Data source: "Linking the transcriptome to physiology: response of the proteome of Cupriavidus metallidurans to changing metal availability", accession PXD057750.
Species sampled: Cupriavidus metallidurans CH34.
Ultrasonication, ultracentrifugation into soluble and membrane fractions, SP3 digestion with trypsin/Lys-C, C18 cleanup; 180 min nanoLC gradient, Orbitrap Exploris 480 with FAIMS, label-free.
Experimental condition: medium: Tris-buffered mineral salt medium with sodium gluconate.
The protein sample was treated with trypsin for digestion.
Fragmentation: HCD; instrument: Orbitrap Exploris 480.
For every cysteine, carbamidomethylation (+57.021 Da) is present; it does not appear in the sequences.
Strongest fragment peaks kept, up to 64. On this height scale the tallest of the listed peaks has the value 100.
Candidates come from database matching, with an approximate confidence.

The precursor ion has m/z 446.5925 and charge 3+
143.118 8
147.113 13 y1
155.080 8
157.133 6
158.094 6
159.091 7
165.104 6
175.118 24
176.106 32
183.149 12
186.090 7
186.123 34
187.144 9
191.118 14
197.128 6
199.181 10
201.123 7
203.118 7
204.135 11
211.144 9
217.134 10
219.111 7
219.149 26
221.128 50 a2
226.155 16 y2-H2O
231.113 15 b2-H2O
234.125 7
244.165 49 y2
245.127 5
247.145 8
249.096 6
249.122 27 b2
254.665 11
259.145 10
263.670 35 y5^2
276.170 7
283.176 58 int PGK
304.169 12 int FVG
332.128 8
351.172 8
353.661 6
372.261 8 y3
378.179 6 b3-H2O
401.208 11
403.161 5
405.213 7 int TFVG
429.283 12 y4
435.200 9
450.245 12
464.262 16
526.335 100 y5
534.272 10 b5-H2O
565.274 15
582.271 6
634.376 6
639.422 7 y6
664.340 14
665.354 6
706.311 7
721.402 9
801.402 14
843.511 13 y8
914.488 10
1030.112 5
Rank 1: FTFVGFLPGKPK
Confidence in the match: secure, 99%
Alternatives: nothing close
Modified residues: none
Chemical formula: C68H100N14O14
Calculated monoisotopic mass: 1336.7543 Da
Mass error: +1.0 ppm
Share of listed intensity explained: 47%
Cleavages seen: 8 of 11
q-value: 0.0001
Residues the ladder does not order: F1-T2, F3-V4, G5-F6
Likely co-fragmented peptide: AFQM(ox)HPFKPLVLHVDFQR [z=5] - y1 at 175.118 | y3 at 450.245 | y4 at 565.274 | y5 at 664.340 | y6 at 801.402 | y7 at 914.488